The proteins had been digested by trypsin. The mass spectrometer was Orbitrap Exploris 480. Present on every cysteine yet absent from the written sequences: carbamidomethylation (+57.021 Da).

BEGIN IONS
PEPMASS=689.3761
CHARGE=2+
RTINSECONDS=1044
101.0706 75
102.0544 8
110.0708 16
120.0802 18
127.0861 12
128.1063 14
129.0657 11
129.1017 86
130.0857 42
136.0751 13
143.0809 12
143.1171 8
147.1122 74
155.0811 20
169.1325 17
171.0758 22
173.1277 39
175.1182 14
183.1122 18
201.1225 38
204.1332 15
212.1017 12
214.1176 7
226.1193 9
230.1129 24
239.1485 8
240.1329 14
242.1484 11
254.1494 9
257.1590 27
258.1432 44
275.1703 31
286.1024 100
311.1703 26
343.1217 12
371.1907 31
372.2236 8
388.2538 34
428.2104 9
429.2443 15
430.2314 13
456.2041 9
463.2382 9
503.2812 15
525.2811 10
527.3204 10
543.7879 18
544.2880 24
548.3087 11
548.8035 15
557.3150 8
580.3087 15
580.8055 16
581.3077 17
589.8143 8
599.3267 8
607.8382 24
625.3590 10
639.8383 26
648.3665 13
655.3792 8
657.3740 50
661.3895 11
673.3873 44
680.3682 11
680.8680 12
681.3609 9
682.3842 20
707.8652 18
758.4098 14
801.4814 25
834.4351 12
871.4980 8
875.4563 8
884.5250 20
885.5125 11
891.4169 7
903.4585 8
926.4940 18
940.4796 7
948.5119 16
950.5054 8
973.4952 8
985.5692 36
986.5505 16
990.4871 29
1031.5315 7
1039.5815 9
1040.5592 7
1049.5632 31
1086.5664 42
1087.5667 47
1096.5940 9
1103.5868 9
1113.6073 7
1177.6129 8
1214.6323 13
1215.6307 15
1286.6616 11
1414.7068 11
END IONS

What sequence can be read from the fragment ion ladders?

The uncharged mass of the precursor at m/z 689.3761 (2+) is 1376.738 Da.

y series | from C-terminus | start H2O + H+ (19.018):
y1 147.1122: +128.0944 = K
y2 275.1703: +128.0581 = Q
y3 388.2538: +113.0835 = L/I
y4 503.2812: +115.0274 = D
y6 673.3873: +170.1061 = perhaps A + V, or G + L/I (order unknown)
y7 801.4814: +128.0941 = K
y8 948.5119: +147.0305 = M(+15.99)
y9 1049.5632: +101.0513 = T
y10 1177.6129: +128.0497 = Q
Mass difference, last y ion to MH+: 200.13 = perhaps L/I + S, or T + V (order unknown)

b ions read from the N-terminal end; the starting point is a proton (1.007):
b2 201.1225: +200.1152 = perhaps L/I + S, or T + V (order unknown)
b4 430.2314: +229.1089 = perhaps Q + T (order unknown)
b(n) 875.4563: +445.2249 = an unassigned stretch
b(n) 990.4871: +115.0308 = D
Last b -> MH+ - H2O (whole peptide): 369.25 = an unassigned stretch

What the steps support is {200.1152}QTM(ox)K{170.1061}DLQK; they leave the rest open. L is written for L/I.

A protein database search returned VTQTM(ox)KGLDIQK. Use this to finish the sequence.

200.1152 = VT (calculated 200.116)
170.1061 = GL (calculated 170.106)
The peptide's calculated mass is 1376.733 Da.

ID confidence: firm
Peak annotations:
ion	m/z
y1	147.11
y2	275.17
y3	388.25
y4	503.28
y6	673.39
y7	801.48
y8	948.51
y9	1049.56
y9²⁺	525.28
y10	1177.61
y11²⁺	639.84
b2	201.12
b4	430.23
b8	875.46
b9	990.49
y1-H2O	129.10
y1-NH3	130.09
y2-H2O	257.16
y2-NH3	258.14
y6-H2O	655.38
y9-CH4SO	985.57
y10-H2O²⁺	580.31
y10-NH3²⁺	580.81
y11-CH4SO²⁺	607.84
b2-H2O	183.11
b3-H2O	311.17
b9-CH4SO	926.49
a2	173.13
p-CH4SO²⁺	657.37
p-H2O²⁺	680.37
imm. Q	101.07
y10-NH3²⁺ iso1	581.31
p-H2O²⁺ iso1	680.87